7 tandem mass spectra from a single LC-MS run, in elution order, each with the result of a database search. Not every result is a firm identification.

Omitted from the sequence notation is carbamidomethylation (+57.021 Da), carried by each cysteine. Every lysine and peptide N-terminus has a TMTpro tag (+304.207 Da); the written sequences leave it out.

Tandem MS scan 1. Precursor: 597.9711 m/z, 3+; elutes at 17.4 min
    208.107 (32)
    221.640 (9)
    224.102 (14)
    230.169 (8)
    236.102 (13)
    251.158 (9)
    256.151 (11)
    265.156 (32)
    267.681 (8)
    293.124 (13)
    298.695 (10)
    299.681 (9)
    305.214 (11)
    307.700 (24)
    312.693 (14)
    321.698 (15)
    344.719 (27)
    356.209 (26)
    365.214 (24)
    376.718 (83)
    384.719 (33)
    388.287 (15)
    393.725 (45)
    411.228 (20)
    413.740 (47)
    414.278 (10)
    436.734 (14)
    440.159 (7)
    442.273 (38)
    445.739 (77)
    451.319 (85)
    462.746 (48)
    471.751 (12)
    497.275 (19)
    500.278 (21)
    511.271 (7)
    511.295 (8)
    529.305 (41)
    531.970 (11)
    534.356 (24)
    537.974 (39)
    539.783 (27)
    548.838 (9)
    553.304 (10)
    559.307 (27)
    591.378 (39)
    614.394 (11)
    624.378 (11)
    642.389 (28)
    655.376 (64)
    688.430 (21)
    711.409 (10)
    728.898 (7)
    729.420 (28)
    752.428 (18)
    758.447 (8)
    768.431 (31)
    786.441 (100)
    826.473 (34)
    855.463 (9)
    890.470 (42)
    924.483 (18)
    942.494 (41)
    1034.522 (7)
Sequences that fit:
  HSLSGSS(+79.97)PGM(+15.99)K: 95%
Identified fragments:
mz,ion
221.640,b1++
256.151,b2-H2O++
265.156,b2++
267.681,y2-CH4SO++
299.681,y2++
305.214,tag ion
312.693,b3-H2O++
321.698,b3++
344.719,y4-CH4SO++
356.209,b4-H2O++
365.214,b4++
376.718,y4++
384.719,b5-H2O++
393.725,b5++
411.228,y5-H3PO4++
414.278,a1
442.273,b1
451.319,y1
471.751,b7-H3PO4++
511.295,b2-H2O
529.305,b2
534.356,y2-CH4SO
591.378,y3-CH4SO
614.394,a3
624.378,b3-H2O
642.389,b3
655.376,y3
688.430,y4-CH4SO
711.409,b4-H2O
729.420,b4
752.428,y4
758.447,a5
768.431,b5-H2O
786.441,b5
855.463,b6-H2O
942.494,b7-H3PO4

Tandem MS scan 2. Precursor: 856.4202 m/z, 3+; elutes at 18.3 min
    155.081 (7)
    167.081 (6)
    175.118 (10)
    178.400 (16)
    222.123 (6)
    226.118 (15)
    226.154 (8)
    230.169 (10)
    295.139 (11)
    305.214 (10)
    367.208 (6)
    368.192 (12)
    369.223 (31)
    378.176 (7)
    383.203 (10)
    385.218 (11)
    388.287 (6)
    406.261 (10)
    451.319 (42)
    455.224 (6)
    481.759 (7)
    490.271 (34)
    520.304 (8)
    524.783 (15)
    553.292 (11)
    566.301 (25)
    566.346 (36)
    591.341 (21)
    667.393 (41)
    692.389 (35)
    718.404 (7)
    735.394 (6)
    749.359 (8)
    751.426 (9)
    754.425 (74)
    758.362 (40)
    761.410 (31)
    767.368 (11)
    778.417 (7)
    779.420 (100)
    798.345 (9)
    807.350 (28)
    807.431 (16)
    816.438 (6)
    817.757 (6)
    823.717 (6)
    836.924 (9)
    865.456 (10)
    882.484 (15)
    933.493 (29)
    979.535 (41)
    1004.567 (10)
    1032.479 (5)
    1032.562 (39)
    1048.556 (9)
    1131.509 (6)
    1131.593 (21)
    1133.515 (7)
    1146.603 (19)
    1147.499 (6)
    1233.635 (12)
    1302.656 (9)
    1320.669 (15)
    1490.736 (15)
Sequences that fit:
  TNATSPGVNSSTS(+79.97)PQSTDK: 98%
Identified fragments:
mz,ion
155.081,internal PG
226.118,internal PQ
305.214,tag ion
368.192,internal PGVN
406.261,b1
451.319,y1
455.224,internal PGVNS
481.759,y6-NH3++
490.271,y6++
520.304,b2
524.783,y7-H3PO4++
566.346,y2
591.341,b3
667.393,y3
692.389,b4
751.426,a5
754.425,y4
761.410,b5-H2O
779.420,b5
865.456,y5-NH3
882.484,y5
933.493,b7
979.535,y6
1004.567,a8
1032.562,b8
1048.556,y7-H3PO4
1146.603,b9
1233.635,b10
1302.656,b11-H2O
1320.669,b11
1490.736,b13-H3PO4

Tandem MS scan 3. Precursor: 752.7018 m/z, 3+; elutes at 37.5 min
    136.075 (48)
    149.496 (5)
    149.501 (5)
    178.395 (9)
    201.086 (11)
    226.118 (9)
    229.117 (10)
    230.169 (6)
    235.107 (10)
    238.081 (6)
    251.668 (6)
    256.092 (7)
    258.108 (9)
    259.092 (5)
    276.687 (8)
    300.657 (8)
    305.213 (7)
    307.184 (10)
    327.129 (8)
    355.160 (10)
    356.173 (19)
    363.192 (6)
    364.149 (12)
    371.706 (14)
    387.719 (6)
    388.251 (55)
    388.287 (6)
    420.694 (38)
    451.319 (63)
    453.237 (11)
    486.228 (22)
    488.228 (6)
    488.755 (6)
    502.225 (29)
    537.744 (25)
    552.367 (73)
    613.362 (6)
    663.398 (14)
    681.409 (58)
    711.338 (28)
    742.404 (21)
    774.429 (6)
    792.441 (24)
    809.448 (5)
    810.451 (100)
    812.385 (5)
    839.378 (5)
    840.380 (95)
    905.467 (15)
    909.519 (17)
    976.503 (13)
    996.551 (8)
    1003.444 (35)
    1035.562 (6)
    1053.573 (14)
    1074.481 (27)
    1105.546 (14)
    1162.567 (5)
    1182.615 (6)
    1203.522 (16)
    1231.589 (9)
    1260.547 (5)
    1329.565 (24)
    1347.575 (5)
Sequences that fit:
  T(+79.97)PQEYAEGSVEETK: 99%
Identified fragments:
mz,ion
136.075,imm. Y
201.086,internal AE
226.118,internal PQ
229.117,internal VE
235.107,internal YA
258.108,internal QE
259.092,internal EE
276.687,y2++
305.213,tag ion
355.160,internal PQE
364.149,internal EYA
451.319,y1
486.228,b1
552.367,y2
613.362,b3-H3PO4
663.398,y3-H2O
681.409,y3
711.338,b3
742.404,b4-H3PO4
792.441,y4-H2O
810.451,y4
812.385,a4
840.380,b4
905.467,b5-H3PO4
909.519,y5
976.503,b6-H3PO4
996.551,y6
1003.444,b5
1035.562,y7-H2O
1053.573,y7
1074.481,b6
1105.546,b7-H3PO4
1162.567,b8-H3PO4
1182.615,y8
1203.522,b7
1260.547,b8
1329.565,b9-H2O
1347.575,b9

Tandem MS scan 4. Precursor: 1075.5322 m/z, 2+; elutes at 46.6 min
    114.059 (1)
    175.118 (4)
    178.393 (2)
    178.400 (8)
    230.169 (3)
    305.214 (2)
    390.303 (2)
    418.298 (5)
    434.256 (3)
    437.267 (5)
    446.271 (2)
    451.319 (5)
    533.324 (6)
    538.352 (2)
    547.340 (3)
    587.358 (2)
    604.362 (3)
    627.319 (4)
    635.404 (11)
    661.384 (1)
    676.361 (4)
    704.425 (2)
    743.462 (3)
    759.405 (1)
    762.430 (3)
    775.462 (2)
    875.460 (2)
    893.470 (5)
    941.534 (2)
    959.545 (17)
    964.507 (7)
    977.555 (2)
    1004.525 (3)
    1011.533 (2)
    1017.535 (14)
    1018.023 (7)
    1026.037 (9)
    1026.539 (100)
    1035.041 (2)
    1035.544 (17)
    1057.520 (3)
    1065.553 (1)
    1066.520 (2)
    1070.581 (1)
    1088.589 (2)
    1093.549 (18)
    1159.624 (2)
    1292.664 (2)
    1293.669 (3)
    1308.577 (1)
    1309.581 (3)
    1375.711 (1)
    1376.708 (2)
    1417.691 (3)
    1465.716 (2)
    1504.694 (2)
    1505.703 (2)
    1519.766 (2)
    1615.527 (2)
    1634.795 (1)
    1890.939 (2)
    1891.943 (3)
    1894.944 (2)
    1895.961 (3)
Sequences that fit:
  IDAGTMAEPSAS(+79.97)PSK: 85%
  none of these: 15%
Identified fragments:
mz,ion
305.214,tag ion
390.303,a1
418.298,b1
451.319,y1
533.324,b2
538.352,y2
604.362,b3
635.404,y3
661.384,b4
704.425,y4-H3PO4
762.430,b5
775.462,y5-H3PO4
875.460,b6-H2O
893.470,b6
959.545,y7-H3PO4
964.507,b7
1026.539,p-H3PO4++
1057.520,y7
1065.553,a8
1088.589,y8-H3PO4
1093.549,b8
1159.624,y9-H3PO4
1417.691,b12-H3PO4
1519.766,y13-H3PO4
1634.795,y14-H3PO4

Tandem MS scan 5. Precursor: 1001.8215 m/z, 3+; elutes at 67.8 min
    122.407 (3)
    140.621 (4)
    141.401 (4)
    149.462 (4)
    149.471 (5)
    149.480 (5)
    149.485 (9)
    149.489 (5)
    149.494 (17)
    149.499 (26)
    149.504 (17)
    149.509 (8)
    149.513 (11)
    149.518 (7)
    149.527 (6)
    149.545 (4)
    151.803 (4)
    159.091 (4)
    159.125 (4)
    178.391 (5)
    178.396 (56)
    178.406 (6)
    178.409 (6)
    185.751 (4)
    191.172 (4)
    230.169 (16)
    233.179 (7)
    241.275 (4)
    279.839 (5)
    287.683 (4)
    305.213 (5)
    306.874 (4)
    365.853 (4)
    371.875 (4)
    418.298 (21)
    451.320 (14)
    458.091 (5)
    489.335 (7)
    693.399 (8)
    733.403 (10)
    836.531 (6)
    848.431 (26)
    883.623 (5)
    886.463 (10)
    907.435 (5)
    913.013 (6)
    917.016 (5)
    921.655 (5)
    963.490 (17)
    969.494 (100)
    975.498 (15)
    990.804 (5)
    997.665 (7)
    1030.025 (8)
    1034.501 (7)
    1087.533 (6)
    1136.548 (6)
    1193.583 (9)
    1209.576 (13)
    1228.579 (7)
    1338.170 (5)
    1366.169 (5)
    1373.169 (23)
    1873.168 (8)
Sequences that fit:
  LAEDDWTGMES(+79.97)EEENKK: 70%
  LAEDDWT(+79.97)GMESEEENKK: 30%
These differ only in where the modification sits.
Identified fragments for the first candidate:
mz,ion
159.091,imm. W
305.213,tag ion
418.298,b1
451.320,y1
489.335,b2
733.403,b4
848.431,b5
883.623,y2
997.665,y3
1034.501,b6

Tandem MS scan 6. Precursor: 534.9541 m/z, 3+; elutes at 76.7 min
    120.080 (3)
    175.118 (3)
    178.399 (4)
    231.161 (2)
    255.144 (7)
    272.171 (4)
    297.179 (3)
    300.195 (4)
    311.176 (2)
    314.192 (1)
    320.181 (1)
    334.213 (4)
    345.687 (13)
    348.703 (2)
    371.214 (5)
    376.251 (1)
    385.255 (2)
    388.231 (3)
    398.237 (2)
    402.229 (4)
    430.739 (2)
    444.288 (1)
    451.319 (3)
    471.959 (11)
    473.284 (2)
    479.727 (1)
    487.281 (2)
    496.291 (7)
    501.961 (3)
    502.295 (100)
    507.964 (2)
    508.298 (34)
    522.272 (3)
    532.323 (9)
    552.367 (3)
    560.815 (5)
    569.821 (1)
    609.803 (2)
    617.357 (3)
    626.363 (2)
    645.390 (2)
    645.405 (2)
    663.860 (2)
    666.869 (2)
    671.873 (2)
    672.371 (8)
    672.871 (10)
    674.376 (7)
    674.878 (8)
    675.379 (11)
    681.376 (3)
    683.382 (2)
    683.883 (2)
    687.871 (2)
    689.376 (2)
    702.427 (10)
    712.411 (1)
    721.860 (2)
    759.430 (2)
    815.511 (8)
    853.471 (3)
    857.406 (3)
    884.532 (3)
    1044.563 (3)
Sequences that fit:
  RCS(+79.97)LGIFLPR: 99%
Identified fragments:
mz,ion
120.080,imm. F
175.118,y1
231.161,b1++
255.144,y2-NH3
272.171,y2
311.176,b2++
345.687,b3-H3PO4++
385.255,y3
402.229,b4-H3PO4++
430.739,b5-H3PO4++
479.727,b5++
487.281,b6-H3PO4++
502.295,p-H3PO4+++
532.323,y4
560.815,b7-H3PO4++
609.803,b7++
617.357,b8-H3PO4++
645.405,y5
702.427,y6
815.511,y7
884.532,y8-H3PO4
1044.563,y9-H3PO4

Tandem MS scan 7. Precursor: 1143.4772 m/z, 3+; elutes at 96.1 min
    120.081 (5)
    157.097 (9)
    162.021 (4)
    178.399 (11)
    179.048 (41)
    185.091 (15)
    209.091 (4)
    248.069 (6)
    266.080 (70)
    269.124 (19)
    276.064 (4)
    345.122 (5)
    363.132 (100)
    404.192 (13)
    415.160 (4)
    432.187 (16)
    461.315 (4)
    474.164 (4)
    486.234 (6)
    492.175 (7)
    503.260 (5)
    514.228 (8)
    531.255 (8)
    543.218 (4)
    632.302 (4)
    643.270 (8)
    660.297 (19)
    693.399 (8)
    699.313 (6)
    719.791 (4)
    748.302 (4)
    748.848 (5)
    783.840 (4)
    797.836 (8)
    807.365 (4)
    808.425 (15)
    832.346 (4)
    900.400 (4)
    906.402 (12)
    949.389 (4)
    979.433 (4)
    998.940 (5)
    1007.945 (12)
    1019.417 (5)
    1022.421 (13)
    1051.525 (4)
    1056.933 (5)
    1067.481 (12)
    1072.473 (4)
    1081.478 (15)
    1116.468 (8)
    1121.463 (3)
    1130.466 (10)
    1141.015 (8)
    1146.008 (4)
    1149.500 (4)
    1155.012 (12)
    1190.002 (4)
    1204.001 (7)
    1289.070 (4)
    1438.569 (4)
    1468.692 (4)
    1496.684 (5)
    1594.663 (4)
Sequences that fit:
  RYS(+79.97)DGWCEGVSSEGTGFFPGNYVEPSC: 99%
Identified fragments:
mz,ion
120.081,imm. F
157.097,internal GV
179.048,y1
185.091,internal PS
248.069,y2-H2O
266.080,y2
269.124,internal PGN
345.122,y3-H2O
363.132,y3
432.187,internal PGNY
461.315,b1
474.164,y4-H2O
492.175,y4
531.255,internal PGNYV
660.297,internal PGNYVE
693.399,b3-H3PO4
699.313,b9-H3PO4++
719.791,b8++
748.302,b9++
748.848,b10-H3PO4++
797.836,b10++
808.425,b4-H3PO4
832.346,b11-H2O++
900.400,b13-H3PO4++
906.402,b4
949.389,b13++
979.433,b15-H3PO4++
1007.945,b16-H3PO4++
1019.417,b15-H2O++
1022.421,y9
1051.525,b6-H3PO4
1056.933,b16++
1081.478,b17-H3PO4++
1121.463,b17-H2O++
1130.466,b17++
1149.500,b6
1155.012,b18-H3PO4++
1204.001,b18++
1289.070,b21-H3PO4++
1438.569,b8
1496.684,b10-H3PO4
1594.663,b10

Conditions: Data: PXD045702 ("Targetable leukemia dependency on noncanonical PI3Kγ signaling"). Organism(s): Homo sapiens. The study examines the dependency of acute leukemia cells on noncanonical PI3Kγ signaling, including PAK1 as a substrate, and the effects of the PI3Kγ inhibitor eganelisib. These runs are two injections of one TMTpro-18plex multiplexed phosphopeptide-enriched sample, so the conditions are mixed within each run. Recorded for this sample: extract: phosphopeptide enrichment (Fe-NTA). The sample was digested using trypsin. Spectra were recorded on Orbitrap Fusion Lumos using HCD fragmentation.